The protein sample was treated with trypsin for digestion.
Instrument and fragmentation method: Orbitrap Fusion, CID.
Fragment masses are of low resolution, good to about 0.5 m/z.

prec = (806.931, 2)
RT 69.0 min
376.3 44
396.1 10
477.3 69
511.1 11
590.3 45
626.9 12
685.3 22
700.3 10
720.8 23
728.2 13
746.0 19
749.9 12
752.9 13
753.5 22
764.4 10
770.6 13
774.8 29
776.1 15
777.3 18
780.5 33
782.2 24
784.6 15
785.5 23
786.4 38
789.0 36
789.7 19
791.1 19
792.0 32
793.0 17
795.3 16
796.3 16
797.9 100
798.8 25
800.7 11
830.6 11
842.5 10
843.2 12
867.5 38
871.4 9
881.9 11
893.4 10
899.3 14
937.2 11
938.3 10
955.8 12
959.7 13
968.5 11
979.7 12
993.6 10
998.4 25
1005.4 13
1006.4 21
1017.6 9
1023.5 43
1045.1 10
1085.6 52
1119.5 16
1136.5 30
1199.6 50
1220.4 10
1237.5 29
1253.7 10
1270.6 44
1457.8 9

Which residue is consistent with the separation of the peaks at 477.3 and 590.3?
The interval measures 113.0 and matches leucine or isoleucine (L/I), residue mass 113.1.

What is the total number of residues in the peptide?
Residue count: 13.

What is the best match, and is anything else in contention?
TAAVANSMNYLTK(+229.16)
Probability correct: 99%

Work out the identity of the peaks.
{"y1": 376.3, "b5-H2O": 396.1, "y2": 477.3, "b6-NH3": 511.1, "y3": 590.3, "y10²⁺": 685.3, "y4": 753.5, "parent-H2O²⁺": 797.9, "y5": 867.5, "b10-H2O": 1005.4, "b10-NH3": 1006.4, "b10": 1023.5, "y7": 1085.6, "b11-NH3": 1119.5, "b11": 1136.5, "y8": 1199.6, "b12-NH3": 1220.4, "b12": 1237.5, "y9-NH3": 1253.7, "y9": 1270.6}

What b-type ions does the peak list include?
b10, b11 and b12.

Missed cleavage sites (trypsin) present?
Count: 0.

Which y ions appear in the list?
y1, y2, y3, y4, y5, y7, y8, y9 and y10.